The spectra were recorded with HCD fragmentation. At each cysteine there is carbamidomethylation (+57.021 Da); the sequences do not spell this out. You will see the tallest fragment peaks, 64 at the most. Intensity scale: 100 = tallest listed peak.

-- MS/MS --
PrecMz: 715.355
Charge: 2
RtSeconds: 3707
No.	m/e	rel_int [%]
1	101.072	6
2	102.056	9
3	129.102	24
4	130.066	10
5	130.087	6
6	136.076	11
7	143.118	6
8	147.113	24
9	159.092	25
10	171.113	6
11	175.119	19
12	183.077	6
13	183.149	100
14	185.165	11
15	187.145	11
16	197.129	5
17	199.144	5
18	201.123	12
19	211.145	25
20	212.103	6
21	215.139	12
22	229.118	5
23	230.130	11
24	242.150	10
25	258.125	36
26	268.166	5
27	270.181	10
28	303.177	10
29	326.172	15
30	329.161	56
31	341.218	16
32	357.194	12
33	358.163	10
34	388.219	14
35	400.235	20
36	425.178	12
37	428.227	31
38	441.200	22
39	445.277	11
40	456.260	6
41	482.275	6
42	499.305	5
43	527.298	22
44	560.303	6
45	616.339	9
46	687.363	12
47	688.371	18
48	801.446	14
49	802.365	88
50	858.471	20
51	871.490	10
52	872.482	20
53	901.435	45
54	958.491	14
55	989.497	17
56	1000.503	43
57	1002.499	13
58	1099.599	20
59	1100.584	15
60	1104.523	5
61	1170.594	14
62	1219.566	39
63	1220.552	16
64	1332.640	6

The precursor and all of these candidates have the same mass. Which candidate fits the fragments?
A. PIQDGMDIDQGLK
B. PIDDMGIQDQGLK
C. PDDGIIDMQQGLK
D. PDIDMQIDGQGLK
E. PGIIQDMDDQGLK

B
Matched ions (b and y): 6 for A, 13 for B, 3 for C, 8 for D and 5 for E.

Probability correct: 99%
Ion assignments:
ion	m/z
imm(Q)	101.072
y1-H2O	129.102
y1-NH3	130.087
y1	147.113
a2	183.149
b2	211.145
b3	326.172
b4	441.200
y4	445.277
y5	560.303
y6	688.371
y7	801.446
y8	858.471
y9	989.497
y10	1104.523
y11	1219.566
y12	1332.640